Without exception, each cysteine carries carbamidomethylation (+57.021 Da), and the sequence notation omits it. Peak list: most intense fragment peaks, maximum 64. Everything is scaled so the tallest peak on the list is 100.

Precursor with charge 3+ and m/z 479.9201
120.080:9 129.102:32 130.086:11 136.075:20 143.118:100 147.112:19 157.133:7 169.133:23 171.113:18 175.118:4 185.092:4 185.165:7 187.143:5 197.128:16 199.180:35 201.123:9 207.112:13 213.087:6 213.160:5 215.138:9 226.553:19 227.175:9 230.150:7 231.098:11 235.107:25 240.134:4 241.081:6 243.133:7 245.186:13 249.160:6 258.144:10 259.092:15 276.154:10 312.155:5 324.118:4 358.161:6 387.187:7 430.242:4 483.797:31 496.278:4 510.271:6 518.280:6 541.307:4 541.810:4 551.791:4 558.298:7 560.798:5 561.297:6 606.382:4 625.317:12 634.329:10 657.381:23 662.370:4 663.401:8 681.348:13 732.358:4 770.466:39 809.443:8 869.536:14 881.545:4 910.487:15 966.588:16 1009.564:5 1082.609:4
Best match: GIEEVTKYIEEK (prob. 99%)
Chemical formula: C64H104N14O23; Theoretical neutral mass: 1436.7399 Da; Mass error: -1.0 ppm; Cleavages seen: 8 of 11; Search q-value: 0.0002; Protein: Leucine--tRNA ligase (leuS, H9U9L7); Organism: Fervidobacterium pennivorans
Assigned peaks: 129.10 -> y1-H2O, 130.09 -> y1-NH3, 136.08 -> immonium Y, 143.12 -> a2, 147.11 -> y1, 171.11 -> b2, 258.14 -> y2-H2O, 276.15 -> y2, 358.16 -> int(EEV), 387.19 -> y3-H2O, 496.28 -> y8-H2O++, 518.28 -> y4, 560.80 -> y9-H2O++, 561.30 -> y9-NH3++, 625.32 -> y10-H2O++, 634.33 -> y10++, 681.35 -> y5, 809.44 -> y6, 910.49 -> y7, 1009.56 -> y8
Likely co-fragmented peptide: LLEDPVIARPWK [z=3] - 227.18 -> b2, 430.24 -> y3, 657.38 -> y5, 770.47 -> y6, 869.54 -> y7, 966.59 -> y8

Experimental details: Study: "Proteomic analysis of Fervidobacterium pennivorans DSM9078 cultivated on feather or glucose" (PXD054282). The sample analysed here came from Fervidobacterium pennivorans DSM 9078. Experimental condition: strain: DSM 9078; genome: CP003260. Protease: trypsin. Note that the instrument was Orbitrap Exploris 480.